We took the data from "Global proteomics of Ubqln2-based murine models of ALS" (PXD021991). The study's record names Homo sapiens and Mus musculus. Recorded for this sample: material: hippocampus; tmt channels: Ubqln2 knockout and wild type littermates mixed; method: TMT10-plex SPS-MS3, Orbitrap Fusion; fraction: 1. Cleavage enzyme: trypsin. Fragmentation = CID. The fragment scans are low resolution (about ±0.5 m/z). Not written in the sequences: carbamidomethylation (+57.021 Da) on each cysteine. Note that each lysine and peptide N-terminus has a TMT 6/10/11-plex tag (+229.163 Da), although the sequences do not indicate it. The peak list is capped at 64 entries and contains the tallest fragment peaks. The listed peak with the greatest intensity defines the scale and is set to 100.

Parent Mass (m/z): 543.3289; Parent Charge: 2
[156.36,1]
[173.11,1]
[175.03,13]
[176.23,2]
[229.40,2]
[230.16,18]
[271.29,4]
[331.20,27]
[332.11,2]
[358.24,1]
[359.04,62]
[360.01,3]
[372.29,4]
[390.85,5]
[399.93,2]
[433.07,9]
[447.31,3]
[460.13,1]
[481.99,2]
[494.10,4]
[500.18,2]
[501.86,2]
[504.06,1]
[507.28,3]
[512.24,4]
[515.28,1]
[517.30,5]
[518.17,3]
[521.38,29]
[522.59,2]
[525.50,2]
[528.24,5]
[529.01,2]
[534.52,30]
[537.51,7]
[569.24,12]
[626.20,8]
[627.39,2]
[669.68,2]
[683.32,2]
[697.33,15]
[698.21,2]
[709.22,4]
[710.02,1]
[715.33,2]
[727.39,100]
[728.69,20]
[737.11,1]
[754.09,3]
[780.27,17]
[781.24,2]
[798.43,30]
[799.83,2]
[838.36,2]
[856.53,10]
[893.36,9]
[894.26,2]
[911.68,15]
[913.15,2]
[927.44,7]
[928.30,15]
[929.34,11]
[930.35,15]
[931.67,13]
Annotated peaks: 175.03 y1+ +R, 517.30 y5+, 727.39 y7+ +PL, 359.04 b1+ +E, 569.24 b3+ +PL, 626.20 b4+ +G, 697.33 b5+ +A, 798.43 b6+ +T, 372.29 y3-NH3+, 893.36 b7-H2O+, 331.20 a1+, 534.52 prec-H2O++, 360.01 b1+ isotope, 627.39 b4+ isotope, 698.21 b5+ isotope, 894.26 b7-H2O+ isotope
Leading candidate: EPLGATIR
Match probability: 0.99
Calculated mass: 1084.6443 Da; Error: -1.0 ppm; Matched intensity: 55%; Observed mass: 1084.643 Da; Order not fixed by the main ion series: P2-L3